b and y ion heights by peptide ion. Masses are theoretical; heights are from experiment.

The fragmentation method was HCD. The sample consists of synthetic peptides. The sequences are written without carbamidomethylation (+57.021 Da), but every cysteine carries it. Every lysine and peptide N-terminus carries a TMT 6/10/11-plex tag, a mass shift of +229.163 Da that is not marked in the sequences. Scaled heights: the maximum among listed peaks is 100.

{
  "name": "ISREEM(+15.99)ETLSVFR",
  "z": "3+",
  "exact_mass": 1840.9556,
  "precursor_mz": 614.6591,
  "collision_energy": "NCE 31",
  "mzs": [175.1190, 293.6974, 322.1874, 343.2543, 358.2186, 421.2558, 422.7399, 496.2576, 508.2878, 560.7789, 611.3028, 621.3719, 667.8448, 711.3608, 722.4196, 750.3616, 760.8950, 834.4293, 851.4622, 998.4976],
  "intensities": [90.6, 25.0, 12.5, 6.2, 21.9, 9.4, 62.5, 6.2, 50.0, 21.9, 18.8, 56.2, 18.8, 100.0, 59.4, 15.6, 53.1, 40.6, 28.1, 15.6],
  "assignment": ["y1+", "b3++", "y2+", "b1+", "b4++", "y3+", "b5++", "b6++", "y4+", "b7++", "b8++", "y5+", "b9++", "b10++", "y6+", "y12++", "b11++", "b12++", "y7+", "y8+"]
}

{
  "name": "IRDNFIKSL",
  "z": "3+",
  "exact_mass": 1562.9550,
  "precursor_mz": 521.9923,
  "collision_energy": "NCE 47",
  "mzs": [132.1019, 219.1339, 250.1813, 307.6948, 343.2543, 364.7163, 438.2505, 494.7925, 499.3554, 576.3918, 611.3613, 614.3823, 689.4759, 728.4252, 836.5443, 875.4937, 950.5872, 988.5778, 1065.6141],
  "intensities": [27.6, 18.4, 24.1, 89.6, 55.2, 56.3, 40.2, 18.4, 13.8, 100.0, 4.6, 16.1, 23.0, 18.4, 3.4, 23.0, 2.3, 20.7, 3.4],
  "assignment": ["y1+", "y2+", "b2++", "b3++", "b1+", "b4++", "b5++", "b6++", "b2+", "y3+", "y8++", "b3+", "y4+", "b4+", "y5+", "b5+", "y6+", "b6+", "y7+"]
}

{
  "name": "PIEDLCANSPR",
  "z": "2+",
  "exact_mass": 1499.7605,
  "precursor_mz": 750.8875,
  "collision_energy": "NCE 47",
  "mzs": [175.1190, 272.1717, 327.2230, 359.2037, 440.3070, 473.2467, 544.2838, 569.3496, 684.3766, 704.3145, 797.4606, 817.3985, 932.4254, 957.4913, 1028.5284, 1061.4680, 1174.5521],
  "intensities": [47.0, 49.0, 5.0, 26.0, 27.0, 7.0, 10.0, 23.0, 100.0, 5.0, 19.0, 31.0, 6.0, 10.0, 2.0, 2.0, 3.0],
  "assignment": ["y1+", "y2+", "b1+", "y3+", "b2+", "y4+", "y5+", "b3+", "b4+", "y6+", "b5+", "y7+", "y8+", "b6+", "b7+", "y9+", "y10+"]
}

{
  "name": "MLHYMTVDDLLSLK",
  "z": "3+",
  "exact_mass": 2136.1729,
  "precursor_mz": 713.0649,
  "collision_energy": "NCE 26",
  "mzs": [306.1805, 376.2757, 387.7121, 453.2324, 489.3598, 503.7562, 553.2904, 576.3918, 610.8039, 668.3174, 689.4759, 724.8594, 781.4014, 802.5599, 824.9174, 905.4575, 917.5869, 1032.6139, 1131.6823],
  "intensities": [2.0, 35.0, 7.0, 7.0, 23.0, 12.0, 7.0, 62.0, 14.0, 100.0, 33.0, 69.0, 22.0, 6.0, 11.0, 7.0, 7.0, 11.0, 4.0],
  "assignment": ["b3++", "y1+", "b4++", "b5++", "y2+", "b6++", "b7++", "y3+", "b8++", "b9++", "y4+", "b10++", "b11++", "y5+", "b12++", "b5+", "y6+", "y7+", "y8+"]
}

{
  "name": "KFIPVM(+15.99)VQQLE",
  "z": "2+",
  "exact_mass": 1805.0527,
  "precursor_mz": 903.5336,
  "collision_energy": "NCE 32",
  "mzs": [148.0604, 261.1445, 389.2031, 517.2617, 522.3545, 587.4281, 595.8722, 645.4064, 709.4357, 734.4965, 763.3655, 773.4650, 830.0070, 847.5806, 944.6334, 959.4866, 1043.7018, 1190.7372, 1289.8055, 1417.8641],
  "intensities": [11.0, 10.0, 6.0, 4.0, 39.0, 18.0, 100.0, 59.0, 90.0, 34.0, 1.0, 73.0, 11.0, 92.0, 2.0, 4.0, 23.0, 17.0, 11.0, 6.0],
  "assignment": ["y1+", "y2+", "y3+", "y4+", "b5++", "b1+", "b6++", "b7++", "b8++", "b2+", "y6+", "b9++", "b10++", "b3+", "b4+", "y8+", "b5+", "b6+", "b7+", "b8+"]
}

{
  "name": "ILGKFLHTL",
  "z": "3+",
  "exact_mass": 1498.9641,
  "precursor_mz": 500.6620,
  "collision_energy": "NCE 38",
  "mzs": [132.1019, 233.1496, 343.2543, 370.2085, 435.8125, 456.3383, 509.3467, 513.3598, 565.8887, 634.4182],
  "intensities": [3.0, 11.0, 6.0, 3.0, 29.0, 3.0, 79.0, 1.0, 100.0, 8.0],
  "assignment": ["y1+", "y2+", "b1+", "y3+", "b4++", "b2+", "b5++", "b3+", "b6++", "b7++"]
}

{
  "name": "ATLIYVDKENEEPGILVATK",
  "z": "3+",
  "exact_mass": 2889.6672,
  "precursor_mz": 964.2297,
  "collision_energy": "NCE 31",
  "mzs": [301.2073, 376.2757, 402.2550, 477.3234, 514.3393, 515.3391, 548.3605, 628.4232, 647.4290, 681.9235, 746.4448, 760.5130, 791.4865, 803.4662, 867.9875, 873.5970, 890.5549, 930.6185, 932.5089, 943.5536, 981.0352, 1001.0671, 1005.5818, 1009.5460, 1027.6713, 1050.6013, 1066.0880, 1122.6300, 1132.1329, 1156.7139, 1172.1642, 1188.6749, 1207.6827, 1245.2170, 1258.2067, 1285.7565, 1295.7408, 1399.7994, 1528.8420, 1864.0104],
  "intensities": [11.0, 13.0, 8.0, 15.0, 8.0, 14.0, 25.0, 19.0, 18.0, 7.0, 14.0, 20.0, 9.0, 9.0, 27.0, 2.0, 6.0, 5.0, 100.0, 51.0, 5.0, 9.0, 28.0, 13.0, 55.0, 9.0, 27.0, 20.0, 23.0, 12.0, 17.0, 13.0, 8.0, 8.0, 3.0, 4.0, 12.0, 6.0, 2.0, 3.0],
  "assignment": ["b1+", "y1+", "b2+", "y2+", "y8++", "b3+", "y3+", "b4+", "y4+", "b8++", "b9++", "y5+", "b5+", "b10++", "b11++", "y6+", "b6+", "y7+", "b12++", "y13++", "b13++", "y14++", "b7+", "b14++", "y8+", "y15++", "b15++", "b16++", "y16++", "y9+", "b17++", "y17++", "b18++", "y18++", "b19++", "y10+", "y19++", "y11+", "y12+", "b12+"]
}

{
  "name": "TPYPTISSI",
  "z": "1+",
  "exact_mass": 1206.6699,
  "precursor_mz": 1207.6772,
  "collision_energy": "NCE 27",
  "mzs": [331.2179, 591.3340, 617.3505, 688.3867, 780.4138, 789.4344, 877.4666, 902.5185, 989.5505, 1076.5825],
  "intensities": [45.0, 83.0, 52.0, 1.0, 3.0, 26.0, 100.0, 56.0, 22.0, 18.0],
  "assignment": ["b1+", "b3+", "y6+", "b4+", "y7+", "b5+", "y8+", "b6+", "b7+", "b8+"]
}

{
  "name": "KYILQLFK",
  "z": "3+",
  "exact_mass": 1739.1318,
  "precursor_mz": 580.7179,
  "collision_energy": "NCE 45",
  "mzs": [294.2177, 375.7494, 376.2757, 432.2914, 488.8334, 523.3442, 552.8627, 587.4281, 609.4047, 636.4282, 750.4915, 764.4868, 863.5755, 877.5709, 976.6595, 990.6549, 1104.7181, 1153.7183, 1217.8022],
  "intensities": [57.0, 100.0, 58.0, 75.0, 35.0, 70.0, 40.0, 36.0, 4.0, 35.0, 27.0, 18.0, 21.0, 16.0, 14.0, 4.0, 10.0, 4.0, 1.0],
  "assignment": ["b1++", "b2++", "y1+", "b3++", "b4++", "y2+", "b5++", "b1+", "b6++", "y3+", "b2+", "y4+", "b3+", "y5+", "b4+", "y6+", "b5+", "y7+", "b6+"]
}